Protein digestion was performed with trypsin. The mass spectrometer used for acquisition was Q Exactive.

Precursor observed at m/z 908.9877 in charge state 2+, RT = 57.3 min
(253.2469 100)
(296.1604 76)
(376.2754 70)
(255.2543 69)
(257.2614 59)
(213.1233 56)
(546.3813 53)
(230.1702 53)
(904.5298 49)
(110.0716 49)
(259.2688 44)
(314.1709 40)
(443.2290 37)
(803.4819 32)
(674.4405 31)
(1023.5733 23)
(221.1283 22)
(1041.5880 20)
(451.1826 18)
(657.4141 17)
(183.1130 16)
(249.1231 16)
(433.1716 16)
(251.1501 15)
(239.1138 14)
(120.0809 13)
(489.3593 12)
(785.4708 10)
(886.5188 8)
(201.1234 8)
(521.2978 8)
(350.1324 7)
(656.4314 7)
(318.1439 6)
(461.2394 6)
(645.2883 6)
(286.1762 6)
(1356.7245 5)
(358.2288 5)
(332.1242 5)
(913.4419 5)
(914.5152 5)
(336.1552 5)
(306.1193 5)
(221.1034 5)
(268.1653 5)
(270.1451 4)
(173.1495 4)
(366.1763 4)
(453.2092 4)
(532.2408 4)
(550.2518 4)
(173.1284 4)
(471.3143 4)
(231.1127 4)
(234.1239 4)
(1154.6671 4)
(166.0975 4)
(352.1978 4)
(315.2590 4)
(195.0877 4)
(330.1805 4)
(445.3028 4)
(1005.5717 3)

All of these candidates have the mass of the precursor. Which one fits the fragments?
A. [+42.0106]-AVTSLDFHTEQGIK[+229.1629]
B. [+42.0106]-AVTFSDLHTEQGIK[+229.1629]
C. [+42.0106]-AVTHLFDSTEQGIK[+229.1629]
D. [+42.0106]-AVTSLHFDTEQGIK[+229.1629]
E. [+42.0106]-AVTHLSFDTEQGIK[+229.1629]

B; [+42.0106]-AVTFSDLHTEQGIK[+229.1629]. The matched b and y ions number 11 for A, 14 for B, 9 for C, 9 for D and 9 for E.

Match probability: 0.99
Fragment assignments:
| m/z | ion |
|---|---|
| 110.0716 | immonium H |
| 120.0809 | immonium F |
| 173.1284 | int. VT-CO |
| 183.1130 | int. VT-H2O |
| 201.1234 | int. VT |
| 213.1233 | b2 |
| 221.1034 | int. HT-H2O |
| 221.1283 | int. TF-CO |
| 230.1702 | whole tag |
| 231.1127 | int. TF-H2O |
| 239.1138 | int. HT |
| 249.1231 | int. TF |
| 251.1501 | int. LH |
| 286.1762 | a3 |
| 296.1604 | b3-H2O |
| 314.1709 | b3 |
| 318.1439 | int. TFS-H2O |
| 332.1242 | int. FSD-H2O |
| 336.1552 | int. TFS |
| 350.1324 | int. FSD |
| 352.1978 | int. LHT |
| 366.1763 | int. DLH |
| 376.2754 | y1 |
| 443.2290 | b4-H2O |
| 451.1826 | int. TFSD |
| 453.2092 | int. SDLH |
| 461.2394 | b4 |
| 489.3593 | y2 |
| 521.2978 | y7^2 |
| 546.3813 | y3 |
| 645.2883 | b6-H2O |
| 656.4314 | y4-H2O |
| 657.4141 | y4-NH3 |
| 674.4405 | y4 |
| 785.4708 | y5-H2O |
| 803.4819 | y5 |
| 886.5188 | y6-H2O |
| 904.5298 | y6 |
| 913.4419 | b8 |
| 1023.5733 | y7-H2O |
| 1041.5880 | y7 |
| 1154.6671 | y8 |
| 1356.7245 | y10 |